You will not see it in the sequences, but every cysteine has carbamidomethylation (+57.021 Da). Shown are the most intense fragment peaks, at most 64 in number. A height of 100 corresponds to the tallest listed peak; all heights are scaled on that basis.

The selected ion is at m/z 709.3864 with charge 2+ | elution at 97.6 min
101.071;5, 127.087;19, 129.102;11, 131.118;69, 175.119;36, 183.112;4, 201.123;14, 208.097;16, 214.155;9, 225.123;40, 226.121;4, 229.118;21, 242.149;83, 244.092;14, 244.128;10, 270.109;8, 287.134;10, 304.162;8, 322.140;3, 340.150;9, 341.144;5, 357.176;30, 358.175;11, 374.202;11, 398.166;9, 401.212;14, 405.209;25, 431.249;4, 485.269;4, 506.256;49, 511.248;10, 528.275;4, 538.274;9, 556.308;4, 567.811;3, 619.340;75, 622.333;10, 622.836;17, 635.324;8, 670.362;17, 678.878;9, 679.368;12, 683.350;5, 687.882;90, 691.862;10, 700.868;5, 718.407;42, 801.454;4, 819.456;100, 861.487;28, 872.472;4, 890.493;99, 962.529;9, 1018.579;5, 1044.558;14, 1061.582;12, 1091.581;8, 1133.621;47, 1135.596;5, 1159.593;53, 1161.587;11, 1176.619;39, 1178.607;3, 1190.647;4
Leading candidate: LQDK(carb)ATVLTTER (very high)
PTMs: carbamylation on K4; Monoisotopic mass: 1416.7573 Da; Error: +0.7 ppm; Protein match: Pre-mRNA-processing factor 19 (PRPF19, Q9UMS4); Species: Homo sapiens; Observed mass: 1416.758 Da
Assigned peaks:
101.071;5 = imm. Q, 127.087;19 = ?, 129.102;11 = ?, 131.118;69 = ?, 175.119;36 = y1, 183.112;4 = internal TV-H2O, 201.123;14 = internal TV, 208.097;16 = ?, 214.155;9 = a2, 225.123;40 = b2-NH3, 226.121;4 = ?, 229.118;21 = ?, 242.149;83 = b2, 244.092;14 = internal QD, 244.128;10 = ?, 270.109;8 = ?, 287.134;10 = y2-NH3, 304.162;8 = y2, 322.140;3 = ?, 340.150;9 = b3-NH3, 341.144;5 = ?, 357.176;30 = b3, 358.175;11 = ?, 374.202;11 = ?, 398.166;9 = ?, 401.212;14 = ?, 405.209;25 = y3, 431.249;4 = ?, 485.269;4 = ?, 506.256;49 = y4, 511.248;10 = b4-NH3, 528.275;4 = b4, 538.274;9 = ?, 556.308;4 = ?, 567.811;3 = ?, 619.340;75 = y5, 622.333;10 = b11^2, 622.836;17 = ?, 635.324;8 = ?, 670.362;17 = ?, 678.878;9 = ?, 679.368;12 = ?, 683.350;5 = ?, 687.882;90 = ?, 691.862;10 = ?, 700.868;5 = parent-NH3^2, 718.407;42 = y6, 801.454;4 = ?, 819.456;100 = y7, 861.487;28 = ?, 872.472;4 = ?, 890.493;99 = y8, 962.529;9 = ?, 1018.579;5 = ?, 1044.558;14 = y9-NH3, 1061.582;12 = ?, 1091.581;8 = ?, 1133.621;47 = ?, 1135.596;5 = ?, 1159.593;53 = y10-NH3, 1161.587;11 = ?, 1176.619;39 = y10, 1178.607;3 = ?, 1190.647;4 = ?

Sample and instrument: Species sampled: Homo sapiens. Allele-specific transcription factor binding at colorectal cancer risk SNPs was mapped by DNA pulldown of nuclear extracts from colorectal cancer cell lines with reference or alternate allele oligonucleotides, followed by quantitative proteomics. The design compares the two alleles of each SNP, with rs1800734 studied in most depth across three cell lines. The sample: strain: LoVo. Digestion enzyme: trypsin. Spectra were acquired by HCD fragmentation.